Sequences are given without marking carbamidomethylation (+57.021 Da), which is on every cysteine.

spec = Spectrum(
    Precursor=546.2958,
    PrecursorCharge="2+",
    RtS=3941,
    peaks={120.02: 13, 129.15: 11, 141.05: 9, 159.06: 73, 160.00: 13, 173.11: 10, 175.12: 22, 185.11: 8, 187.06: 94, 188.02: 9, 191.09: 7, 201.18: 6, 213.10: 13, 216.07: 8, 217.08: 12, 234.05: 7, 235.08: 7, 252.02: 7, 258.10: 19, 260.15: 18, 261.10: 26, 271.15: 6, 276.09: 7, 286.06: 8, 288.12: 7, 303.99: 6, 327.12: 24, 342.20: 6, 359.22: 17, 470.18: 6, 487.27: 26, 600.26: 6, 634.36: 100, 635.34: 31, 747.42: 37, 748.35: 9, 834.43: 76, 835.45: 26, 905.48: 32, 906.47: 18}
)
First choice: DAASIFQALR (99%)
Elemental formula: C48H78N14O15 | Theoretical neutral mass: 1090.5771 Da | Error: -0.1 ppm | Bond coverage: 8 of 9 | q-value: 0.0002
Annotation:
m/z 175.12: y1
m/z 288.12: y2
m/z 359.22: y3
m/z 487.27: y4
m/z 634.36: y5
m/z 747.42: y6
m/z 834.43: y7
m/z 905.48: y8
m/z 187.06: b2
m/z 258.10: b3
m/z 271.15: y2-NH3
m/z 342.20: y3-NH3
m/z 470.18: y4-NH3
m/z 327.12: b4-H2O
m/z 159.06: a2
m/z 120.02: Imm-F
m/z 635.34: y5 isotope
m/z 748.35: y6 isotope
m/z 835.45: y7 isotope
m/z 906.47: y8 isotope

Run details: The digest was prepared with trypsin. Fragmentation used: HCD. The fragment scans are low resolution (about ±0.5 m/z).